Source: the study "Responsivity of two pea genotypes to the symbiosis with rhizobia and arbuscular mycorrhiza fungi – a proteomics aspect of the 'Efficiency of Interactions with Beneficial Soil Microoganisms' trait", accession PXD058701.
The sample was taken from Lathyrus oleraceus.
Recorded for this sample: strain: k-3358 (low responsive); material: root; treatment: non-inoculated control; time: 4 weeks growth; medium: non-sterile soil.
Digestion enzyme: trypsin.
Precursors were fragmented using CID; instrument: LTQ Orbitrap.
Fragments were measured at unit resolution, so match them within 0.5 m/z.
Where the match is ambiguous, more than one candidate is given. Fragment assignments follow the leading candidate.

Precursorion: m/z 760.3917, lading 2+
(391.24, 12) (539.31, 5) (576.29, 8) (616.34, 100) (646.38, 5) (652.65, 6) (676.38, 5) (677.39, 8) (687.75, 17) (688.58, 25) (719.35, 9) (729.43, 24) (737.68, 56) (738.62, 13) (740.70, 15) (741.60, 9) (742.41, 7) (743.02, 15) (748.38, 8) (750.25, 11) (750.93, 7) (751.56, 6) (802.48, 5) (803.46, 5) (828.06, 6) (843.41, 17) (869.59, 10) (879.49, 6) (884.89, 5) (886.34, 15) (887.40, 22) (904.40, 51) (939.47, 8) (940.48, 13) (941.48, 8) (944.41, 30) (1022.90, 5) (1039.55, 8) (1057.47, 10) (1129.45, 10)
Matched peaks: 391.24 = y3 | 576.29 = b5 | 616.34 = y6 | 646.38 = y12++ | 677.39 = b6 | 729.43 = y7 | 751.56 = parent-H2O++ | 843.41 = y8 | 886.34 = b8-H2O | 887.40 = b8-NH3 | 904.40 = b8 | 944.41 = y9 | 1039.55 = y10-H2O | 1057.47 = y10 | 1129.45 = b11
Best hit: DLSFLTNLPGASER
How sure: 99%
Elemental formula: C66H106N18O23
Precursor mass error: +0.7 ppm
Share of listed intensity explained: 54%
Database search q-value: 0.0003
Order taken from the database: D1-L2, S3-F4, P9-A11, S12-R14